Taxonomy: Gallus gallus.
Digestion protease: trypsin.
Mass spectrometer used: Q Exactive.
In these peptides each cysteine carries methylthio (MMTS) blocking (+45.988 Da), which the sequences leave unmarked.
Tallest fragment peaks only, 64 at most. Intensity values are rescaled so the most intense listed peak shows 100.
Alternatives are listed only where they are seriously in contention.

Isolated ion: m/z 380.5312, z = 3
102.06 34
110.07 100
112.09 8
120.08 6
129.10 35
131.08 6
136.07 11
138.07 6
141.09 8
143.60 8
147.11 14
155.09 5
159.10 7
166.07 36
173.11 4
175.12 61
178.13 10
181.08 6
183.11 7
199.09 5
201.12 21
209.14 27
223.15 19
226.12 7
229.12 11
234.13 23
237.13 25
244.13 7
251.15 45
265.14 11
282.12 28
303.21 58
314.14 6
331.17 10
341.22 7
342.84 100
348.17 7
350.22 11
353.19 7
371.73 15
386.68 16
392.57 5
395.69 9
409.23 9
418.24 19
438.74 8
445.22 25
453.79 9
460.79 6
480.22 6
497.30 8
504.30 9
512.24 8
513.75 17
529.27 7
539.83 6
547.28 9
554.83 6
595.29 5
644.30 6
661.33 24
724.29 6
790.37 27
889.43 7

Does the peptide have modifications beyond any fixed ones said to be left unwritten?
No, there is none to report.

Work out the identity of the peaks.
175.12  y1 +R
303.21  y2 +K
418.24  y3 +D
547.28  y4 +E
661.33  y5 +N
790.37  y6 +E
395.69  y6(2+)
889.43  y7 +V
445.22  y7(2+)
513.75  y8(2+) +H
342.84  y8(3+)
251.15  b2 +LH
350.22  b3 +V
143.60  y2-NH3(2+)
529.27  y4-H2O
265.14  y4-H2O(2+)
644.30  y5-NH3
201.12  int(VE-CO)
229.12  int(VE)
237.13  int(HV)
480.22  int(HVEN)
102.06  immonium E
110.07  immonium H
112.09  immonium R-NH3

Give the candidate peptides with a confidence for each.
LHVENEDKR
Posterior probability: 0.99
Next best: none in contention